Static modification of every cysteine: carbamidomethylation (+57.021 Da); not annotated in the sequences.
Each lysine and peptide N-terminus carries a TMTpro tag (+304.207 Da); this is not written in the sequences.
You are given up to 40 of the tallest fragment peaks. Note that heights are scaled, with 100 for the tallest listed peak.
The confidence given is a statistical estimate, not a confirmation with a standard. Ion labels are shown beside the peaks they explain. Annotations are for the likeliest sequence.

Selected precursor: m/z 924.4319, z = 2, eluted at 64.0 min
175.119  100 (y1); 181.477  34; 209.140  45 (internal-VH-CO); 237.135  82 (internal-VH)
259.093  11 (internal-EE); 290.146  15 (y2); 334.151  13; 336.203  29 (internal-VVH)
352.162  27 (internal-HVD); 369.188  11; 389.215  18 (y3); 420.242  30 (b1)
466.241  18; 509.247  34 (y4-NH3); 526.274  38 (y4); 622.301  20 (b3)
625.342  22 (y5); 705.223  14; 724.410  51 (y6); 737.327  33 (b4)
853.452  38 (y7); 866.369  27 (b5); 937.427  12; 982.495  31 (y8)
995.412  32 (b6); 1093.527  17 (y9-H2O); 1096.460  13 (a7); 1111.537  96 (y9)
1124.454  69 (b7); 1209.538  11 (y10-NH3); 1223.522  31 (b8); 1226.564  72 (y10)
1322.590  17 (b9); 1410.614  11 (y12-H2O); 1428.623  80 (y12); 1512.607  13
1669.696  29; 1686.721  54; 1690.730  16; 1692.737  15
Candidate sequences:
- DSDDEEEVVHVDR: 99%
Elemental formula: C69[13C]7H119N19[15N]2O32
Calculated mass: 1846.8506 Da
Explained intensity: 83%
Cleavages seen: 11 of 12
Source protein: Syntaxin-1B (STX1B, P61266)
Residues: 13-25
Organism: Homo sapiens
Residues the ladder does not order: S2-D3

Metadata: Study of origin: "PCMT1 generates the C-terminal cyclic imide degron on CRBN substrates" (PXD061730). The study covers Homo sapiens and Mus musculus. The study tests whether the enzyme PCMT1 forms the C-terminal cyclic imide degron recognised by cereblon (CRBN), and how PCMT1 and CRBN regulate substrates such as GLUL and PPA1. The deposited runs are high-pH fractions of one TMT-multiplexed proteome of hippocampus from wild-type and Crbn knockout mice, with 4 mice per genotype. Sample details: run type: fraction series; material: hippocampus; tmt channels: wild type and Crbn knockout mice (4 each); fraction: 7. Proteins were proteolysed with trypsin. Mass spectrometer Orbitrap Eclipse, fragmentation HCD.